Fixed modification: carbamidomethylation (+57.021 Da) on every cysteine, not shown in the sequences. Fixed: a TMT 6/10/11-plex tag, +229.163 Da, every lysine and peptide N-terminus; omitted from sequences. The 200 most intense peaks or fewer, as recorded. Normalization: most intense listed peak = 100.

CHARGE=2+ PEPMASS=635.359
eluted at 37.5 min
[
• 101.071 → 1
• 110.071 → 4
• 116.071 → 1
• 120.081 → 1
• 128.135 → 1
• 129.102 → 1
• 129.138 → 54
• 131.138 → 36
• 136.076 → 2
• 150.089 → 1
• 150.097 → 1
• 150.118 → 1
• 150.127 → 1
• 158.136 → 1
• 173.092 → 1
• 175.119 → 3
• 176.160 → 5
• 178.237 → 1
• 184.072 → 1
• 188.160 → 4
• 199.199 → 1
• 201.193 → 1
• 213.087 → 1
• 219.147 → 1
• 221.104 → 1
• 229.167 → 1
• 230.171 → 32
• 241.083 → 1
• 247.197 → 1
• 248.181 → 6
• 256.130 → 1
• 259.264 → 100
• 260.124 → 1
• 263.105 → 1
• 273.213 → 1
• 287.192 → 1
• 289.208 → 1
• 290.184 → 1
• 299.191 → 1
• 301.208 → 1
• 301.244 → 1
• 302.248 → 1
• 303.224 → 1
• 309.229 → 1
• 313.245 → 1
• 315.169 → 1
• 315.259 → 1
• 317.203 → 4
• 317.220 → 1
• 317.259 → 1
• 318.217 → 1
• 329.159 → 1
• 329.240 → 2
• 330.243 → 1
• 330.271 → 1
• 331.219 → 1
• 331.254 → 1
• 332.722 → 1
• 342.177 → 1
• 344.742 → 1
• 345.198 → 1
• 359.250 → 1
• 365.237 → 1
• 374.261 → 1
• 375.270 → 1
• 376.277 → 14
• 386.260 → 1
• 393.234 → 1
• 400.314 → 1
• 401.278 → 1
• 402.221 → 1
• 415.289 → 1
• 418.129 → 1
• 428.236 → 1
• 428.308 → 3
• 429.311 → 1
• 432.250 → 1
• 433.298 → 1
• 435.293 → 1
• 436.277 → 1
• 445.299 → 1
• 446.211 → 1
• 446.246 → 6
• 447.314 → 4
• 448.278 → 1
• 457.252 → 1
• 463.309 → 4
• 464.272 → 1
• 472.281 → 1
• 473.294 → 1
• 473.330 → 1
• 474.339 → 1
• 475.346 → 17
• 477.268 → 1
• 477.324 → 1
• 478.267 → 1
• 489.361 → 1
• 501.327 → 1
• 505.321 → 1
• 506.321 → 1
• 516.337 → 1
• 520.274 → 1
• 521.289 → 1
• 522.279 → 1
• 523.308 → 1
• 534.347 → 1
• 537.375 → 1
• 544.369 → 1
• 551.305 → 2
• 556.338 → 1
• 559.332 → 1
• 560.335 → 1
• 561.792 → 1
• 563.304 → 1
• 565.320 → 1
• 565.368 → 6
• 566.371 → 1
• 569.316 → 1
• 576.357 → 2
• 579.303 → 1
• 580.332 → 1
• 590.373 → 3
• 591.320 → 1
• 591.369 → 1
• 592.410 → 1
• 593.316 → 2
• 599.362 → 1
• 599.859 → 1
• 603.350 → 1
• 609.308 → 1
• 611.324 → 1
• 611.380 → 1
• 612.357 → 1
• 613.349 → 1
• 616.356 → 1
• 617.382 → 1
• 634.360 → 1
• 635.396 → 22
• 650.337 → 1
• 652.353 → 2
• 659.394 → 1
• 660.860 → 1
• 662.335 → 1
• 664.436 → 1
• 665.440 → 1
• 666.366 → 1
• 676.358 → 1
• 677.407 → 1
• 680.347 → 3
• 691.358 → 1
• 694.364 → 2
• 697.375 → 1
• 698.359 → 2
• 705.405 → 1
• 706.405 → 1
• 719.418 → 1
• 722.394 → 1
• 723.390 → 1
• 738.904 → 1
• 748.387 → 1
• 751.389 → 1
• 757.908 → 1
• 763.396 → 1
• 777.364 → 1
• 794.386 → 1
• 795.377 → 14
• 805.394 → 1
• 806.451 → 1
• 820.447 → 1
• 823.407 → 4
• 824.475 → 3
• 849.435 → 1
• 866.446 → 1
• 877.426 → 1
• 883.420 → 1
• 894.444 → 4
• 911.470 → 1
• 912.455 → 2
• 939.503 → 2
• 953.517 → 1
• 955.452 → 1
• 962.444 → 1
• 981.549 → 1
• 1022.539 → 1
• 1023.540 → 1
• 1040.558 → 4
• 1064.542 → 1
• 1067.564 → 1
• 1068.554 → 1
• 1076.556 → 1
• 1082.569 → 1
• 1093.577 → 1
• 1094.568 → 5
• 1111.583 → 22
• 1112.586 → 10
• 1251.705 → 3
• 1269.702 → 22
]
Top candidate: SFSEN(+0.98)VK (prob. 99%)
Mods: deamidation on N5; Chemical formula: C51[13C]8H94N10[15N]2O18; Calculated mass: 1268.7018 Da; Share of listed intensity explained: 38%; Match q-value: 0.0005; Precursor neutral mass: 1268.703 Da; Order not shown by the fragments: none
Ion assignments:
- y1, 376.277
- y2, 475.346
- y3, 590.373
- y4, 719.418
- y5, 806.451
- y6, 953.517
- b1, 317.203
- b2, 464.272
- b3, 551.305
- b4, 680.347
- b5, 795.377
- b6, 894.444
- y1-NH3, 359.250
- b4-H2O, 662.335
- b5-H2O, 777.364
- a1, 289.208
- a2, 436.277
- a3, 523.308
- a4, 652.353
- a6, 866.446
- imm. F, 120.081
- cleaved tag, 230.171
- reporter, 128.135
- reporter, 129.138
- reporter, 131.138

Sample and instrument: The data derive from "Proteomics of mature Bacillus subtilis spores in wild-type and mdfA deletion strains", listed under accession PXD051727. Taxon: Bacillus subtilis PY79. Sample conditions: strain: PY79; material: mature spores; extract: high pH reversed-phase peptide fraction; fraction: 3. The digesting enzyme was trypsin. These spectra were measured on Orbitrap Fusion.